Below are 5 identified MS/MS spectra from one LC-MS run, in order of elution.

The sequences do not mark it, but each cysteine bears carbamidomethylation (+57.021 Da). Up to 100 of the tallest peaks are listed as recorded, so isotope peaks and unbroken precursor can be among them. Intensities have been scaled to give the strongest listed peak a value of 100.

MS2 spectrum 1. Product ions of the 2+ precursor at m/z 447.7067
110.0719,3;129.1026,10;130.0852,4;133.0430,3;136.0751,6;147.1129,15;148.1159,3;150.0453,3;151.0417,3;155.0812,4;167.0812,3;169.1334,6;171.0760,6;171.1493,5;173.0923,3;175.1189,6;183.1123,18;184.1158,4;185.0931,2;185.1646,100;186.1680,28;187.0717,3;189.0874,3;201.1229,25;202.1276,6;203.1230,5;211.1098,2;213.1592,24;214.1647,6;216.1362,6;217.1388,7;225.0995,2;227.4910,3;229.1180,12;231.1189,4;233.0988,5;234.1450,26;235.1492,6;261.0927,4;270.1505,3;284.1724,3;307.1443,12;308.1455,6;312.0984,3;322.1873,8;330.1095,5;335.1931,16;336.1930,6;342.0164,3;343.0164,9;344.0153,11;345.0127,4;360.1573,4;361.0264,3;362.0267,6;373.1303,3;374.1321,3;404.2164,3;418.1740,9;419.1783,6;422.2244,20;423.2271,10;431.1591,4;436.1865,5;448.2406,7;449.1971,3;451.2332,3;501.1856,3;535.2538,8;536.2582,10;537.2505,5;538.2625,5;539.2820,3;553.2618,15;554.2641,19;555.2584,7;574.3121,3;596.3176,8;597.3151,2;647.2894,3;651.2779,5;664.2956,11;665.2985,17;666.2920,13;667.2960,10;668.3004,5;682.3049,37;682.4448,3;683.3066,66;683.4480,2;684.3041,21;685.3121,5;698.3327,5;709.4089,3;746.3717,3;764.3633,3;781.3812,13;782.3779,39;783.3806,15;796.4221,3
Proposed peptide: EVMVECK (90%)
Matched intensity: 16%
Protein match: Sodium/potassium-transporting ATPase subunit beta-3 (ATP1B3, Q3T0C6)
Location: 245-251
Taxon: Bos taurus
Observed mass: 893.399 Da
Annotated peaks: 147.1129 = y1, 307.1443 = y2, 436.1865 = y3, 535.2538 = y4, 666.2920 = y5, 229.1180 = b2, 360.1573 = b3, 129.1026 = y1-H2O, 130.0852 = y1-NH3, 418.1740 = y3-H2O, 211.1098 = b2-H2O, 201.1229 = a2, 133.0430 = Imm-C(cam), 148.1159 = y1 isotope, 202.1276 = a2 isotope, 308.1455 = y2 isotope, 667.2960 = y5 isotope, 668.3004 = y5 2nd isotope
Likely co-fragmented peptide: IVEMSTSK [z=2] - 213.1592 = b2, 234.1450 = y2, 335.1931 = y3, 422.2244 = y4, 553.2618 = y5, 682.3049 = y6

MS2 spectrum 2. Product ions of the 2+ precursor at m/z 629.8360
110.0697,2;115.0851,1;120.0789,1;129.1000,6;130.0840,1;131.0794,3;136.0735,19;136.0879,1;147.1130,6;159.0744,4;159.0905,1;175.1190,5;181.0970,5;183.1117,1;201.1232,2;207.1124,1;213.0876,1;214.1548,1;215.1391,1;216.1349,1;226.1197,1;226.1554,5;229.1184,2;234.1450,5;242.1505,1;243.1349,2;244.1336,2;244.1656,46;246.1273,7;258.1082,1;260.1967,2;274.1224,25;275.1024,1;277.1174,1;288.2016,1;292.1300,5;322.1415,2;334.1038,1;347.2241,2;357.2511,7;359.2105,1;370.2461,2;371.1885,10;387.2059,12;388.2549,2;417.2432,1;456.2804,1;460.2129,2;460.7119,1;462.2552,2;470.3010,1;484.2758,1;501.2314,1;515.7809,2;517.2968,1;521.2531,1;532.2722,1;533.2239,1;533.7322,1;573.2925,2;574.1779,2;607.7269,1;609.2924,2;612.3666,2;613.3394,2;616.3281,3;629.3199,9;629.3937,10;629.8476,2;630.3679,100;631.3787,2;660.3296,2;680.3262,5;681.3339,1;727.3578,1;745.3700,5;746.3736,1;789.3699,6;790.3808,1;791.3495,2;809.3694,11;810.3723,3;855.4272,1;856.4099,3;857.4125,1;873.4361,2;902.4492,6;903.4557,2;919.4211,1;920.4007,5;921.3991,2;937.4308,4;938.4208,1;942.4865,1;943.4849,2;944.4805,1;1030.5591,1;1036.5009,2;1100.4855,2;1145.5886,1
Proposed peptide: IDKLEQDIER (90%)
Matched intensity: 8%
Protein match: Zinc finger CCCH domain-containing protein 15 (ZC3H15, Q1RMM1)
Location: 267-276
Taxon: Bos taurus
Observed mass: 1257.657 Da
Annotated peaks: 175.1190 = y1, 417.2432 = y3, 532.2722 = y4, 660.3296 = y5, 789.3699 = y6, 902.4492 = y7, 1030.5591 = y8, 515.7809 = y8++, 1145.5886 = y9, 573.2925 = y9++, 229.1184 = b2, 470.3010 = b4, 201.1232 = a2, 903.4557 = y7 isotope
Likely co-fragmented peptide: SAYQEAM(+15.99)DISK [z=2] - 147.1130 = y1, 234.1450 = y2, 322.1415 = b3, 462.2552 = y4, 609.2924 = y5, 680.3262 = y6, 809.3694 = y7, 937.4308 = y8, 1100.4855 = y9

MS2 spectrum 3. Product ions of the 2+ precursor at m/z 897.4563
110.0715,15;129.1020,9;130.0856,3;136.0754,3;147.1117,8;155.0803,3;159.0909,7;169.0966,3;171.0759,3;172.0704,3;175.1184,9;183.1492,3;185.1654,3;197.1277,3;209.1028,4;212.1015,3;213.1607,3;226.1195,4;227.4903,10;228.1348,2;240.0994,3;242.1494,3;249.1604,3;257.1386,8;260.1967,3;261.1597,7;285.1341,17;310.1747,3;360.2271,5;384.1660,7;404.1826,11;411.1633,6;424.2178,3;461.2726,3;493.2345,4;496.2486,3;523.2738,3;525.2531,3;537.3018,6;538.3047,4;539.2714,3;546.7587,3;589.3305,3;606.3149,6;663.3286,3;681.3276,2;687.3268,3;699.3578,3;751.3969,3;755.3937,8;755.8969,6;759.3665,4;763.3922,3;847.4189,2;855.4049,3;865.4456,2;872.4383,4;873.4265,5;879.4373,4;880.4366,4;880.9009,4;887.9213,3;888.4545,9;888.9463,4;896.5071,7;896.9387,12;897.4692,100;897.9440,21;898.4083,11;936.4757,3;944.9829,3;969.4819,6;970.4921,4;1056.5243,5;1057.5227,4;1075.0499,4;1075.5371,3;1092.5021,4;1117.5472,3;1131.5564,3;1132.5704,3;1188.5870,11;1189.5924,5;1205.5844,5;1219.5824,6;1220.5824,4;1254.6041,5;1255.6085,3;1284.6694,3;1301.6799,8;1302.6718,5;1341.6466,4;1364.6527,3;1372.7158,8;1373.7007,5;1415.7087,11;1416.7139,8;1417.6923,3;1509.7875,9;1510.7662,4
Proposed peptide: HFHALGGWGELQNSIK (99%)
Matched intensity: 30%
Protein match: Leukotriene A-4 hydrolase (LTA4H, Q3SZH7)
Location: 340-355
Taxon: Bos taurus
Observed mass: 1792.898 Da
Annotated peaks: 147.1117 = y1, 260.1967 = y2, 461.2726 = y4, 589.3305 = y5, 1188.5870 = y11, 1301.6799 = y12, 1372.7158 = y13, 1509.7875 = y14, 755.3937 = y14++, 285.1341 = b2, 493.2345 = b4, 606.3149 = b5, 663.3286 = b6, 1092.5021 = b10, 546.7587 = b10++, 1205.5844 = b11, 129.1020 = y1-H2O, 130.0856 = y1-NH3, 1284.6694 = y12-NH3, 404.1826 = b3-H2O, 257.1386 = a2, 888.4545 = precursor-H2O++, 228.1348 = int LGG, 242.1494 = int ALG, 110.0715 = Imm-H, 159.0909 = Imm-W, 755.8969 = y14++ isotope, 1189.5924 = y11 isotope

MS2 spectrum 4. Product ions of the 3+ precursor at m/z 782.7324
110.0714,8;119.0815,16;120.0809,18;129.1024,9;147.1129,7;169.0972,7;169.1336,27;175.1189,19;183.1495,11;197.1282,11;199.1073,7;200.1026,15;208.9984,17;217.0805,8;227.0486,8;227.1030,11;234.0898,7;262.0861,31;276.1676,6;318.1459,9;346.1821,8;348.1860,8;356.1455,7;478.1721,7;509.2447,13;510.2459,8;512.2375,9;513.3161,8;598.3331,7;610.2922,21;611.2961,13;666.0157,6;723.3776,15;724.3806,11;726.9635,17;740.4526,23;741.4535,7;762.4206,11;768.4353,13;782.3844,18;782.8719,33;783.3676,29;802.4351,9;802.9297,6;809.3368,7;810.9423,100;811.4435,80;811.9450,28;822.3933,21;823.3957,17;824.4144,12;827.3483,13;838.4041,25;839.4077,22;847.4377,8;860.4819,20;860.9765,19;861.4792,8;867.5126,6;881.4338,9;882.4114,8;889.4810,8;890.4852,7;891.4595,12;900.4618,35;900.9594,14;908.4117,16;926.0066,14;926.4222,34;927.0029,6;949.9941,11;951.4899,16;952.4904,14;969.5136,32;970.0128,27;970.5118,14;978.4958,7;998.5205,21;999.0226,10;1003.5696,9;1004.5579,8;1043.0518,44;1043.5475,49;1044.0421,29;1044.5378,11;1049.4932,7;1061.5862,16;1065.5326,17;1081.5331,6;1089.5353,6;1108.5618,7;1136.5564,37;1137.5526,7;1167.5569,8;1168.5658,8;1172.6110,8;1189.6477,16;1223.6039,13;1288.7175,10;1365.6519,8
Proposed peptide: TCFSMVPAVQQELDARPQLR (90%)
Matched intensity: 39%
Protein match: Isochorismatase domain-containing protein 2 (ISOC2, Q32KX0)
Location: 82-101
Taxon: Bos taurus
Observed mass: 2345.175 Da
Annotated peaks: 175.1189 = y1, 513.3161 = y4, 740.4526 = y6, 762.4206 = y13++, 810.9423 = y14++, 860.4819 = y15++, 926.0066 = y16++, 969.5136 = y17++, 1043.0518 = y18++, 262.0861 = b2, 802.4351 = y14-NH3++, 478.1721 = b4-H2O, 234.0898 = a2, 120.0809 = Imm-F, 741.4535 = y6 isotope, 802.9297 = y14-NH3++ isotope, 811.4435 = y14++ isotope, 811.9450 = y14++ 2nd isotope, 860.9765 = y15++ isotope, 861.4792 = y15++ 2nd isotope, 970.0128 = y17++ isotope, 970.5118 = y17++ 2nd isotope, 1043.5475 = y18++ isotope, 1044.0421 = y18++ 2nd isotope, 1044.5378 = y18++ 3rd isotope
Likely co-fragmented peptide: KPGMFFNPEESELDLTYGNR [z=3] - 346.1821 = y3, 509.2447 = y4, 610.2922 = y5, 723.3776 = y6, 822.3933 = b7, 838.4041 = y7, 951.4899 = y8

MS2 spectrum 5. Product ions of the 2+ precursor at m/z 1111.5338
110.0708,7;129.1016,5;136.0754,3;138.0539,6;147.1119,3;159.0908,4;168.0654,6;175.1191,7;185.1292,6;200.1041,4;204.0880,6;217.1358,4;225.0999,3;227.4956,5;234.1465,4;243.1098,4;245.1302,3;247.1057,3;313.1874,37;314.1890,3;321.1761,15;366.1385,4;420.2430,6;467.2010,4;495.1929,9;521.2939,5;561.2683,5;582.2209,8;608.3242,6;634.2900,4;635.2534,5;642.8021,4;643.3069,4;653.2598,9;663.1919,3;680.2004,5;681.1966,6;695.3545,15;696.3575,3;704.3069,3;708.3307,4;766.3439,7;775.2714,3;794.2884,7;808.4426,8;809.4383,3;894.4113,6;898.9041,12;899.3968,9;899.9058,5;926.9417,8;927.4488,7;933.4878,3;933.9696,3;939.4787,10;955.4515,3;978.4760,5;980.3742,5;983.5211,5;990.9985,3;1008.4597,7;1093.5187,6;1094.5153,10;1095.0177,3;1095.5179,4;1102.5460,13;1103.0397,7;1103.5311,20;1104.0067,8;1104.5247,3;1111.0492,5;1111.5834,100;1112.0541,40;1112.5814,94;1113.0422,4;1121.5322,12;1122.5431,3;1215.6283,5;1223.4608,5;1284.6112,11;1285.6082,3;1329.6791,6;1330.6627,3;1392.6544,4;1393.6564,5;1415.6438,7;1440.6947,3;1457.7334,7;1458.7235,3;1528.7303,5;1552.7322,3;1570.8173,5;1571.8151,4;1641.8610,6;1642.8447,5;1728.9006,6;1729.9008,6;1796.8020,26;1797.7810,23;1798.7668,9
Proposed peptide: IAQIPFCGEIDCEDWIKK (99%)
Matched intensity: 17%
Protein match: Bifunctional glutamate/proline--tRNA ligase (EPRS1, A0AAA9TMZ2)
Location: 1448-1465
Taxon: Bos taurus
Observed mass: 2221.053 Da
Annotated peaks: 147.1119 = y1, 978.4760 = y7, 1093.5187 = y8, 1392.6544 = y11, 1796.8020 = y14, 898.9041 = y14++, 955.4515 = y15++, 185.1292 = b2, 313.1874 = b3, 129.1016 = y1-H2O, 1102.5460 = precursor-H2O++, 704.3069 = int PFCGEI, 159.0908 = Imm-W, 314.1890 = b3 isotope, 1103.0397 = precursor-H2O++ isotope, 1393.6564 = y11 isotope

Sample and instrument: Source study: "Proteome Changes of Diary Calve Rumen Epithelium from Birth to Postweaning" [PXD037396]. Organism of origin: Bos taurus. Conditions of this sample: strain: Holstein; material: rumen epithelium. Digested with trypsin. Instrument used: Q Exactive HF. Fragmentation used: HCD.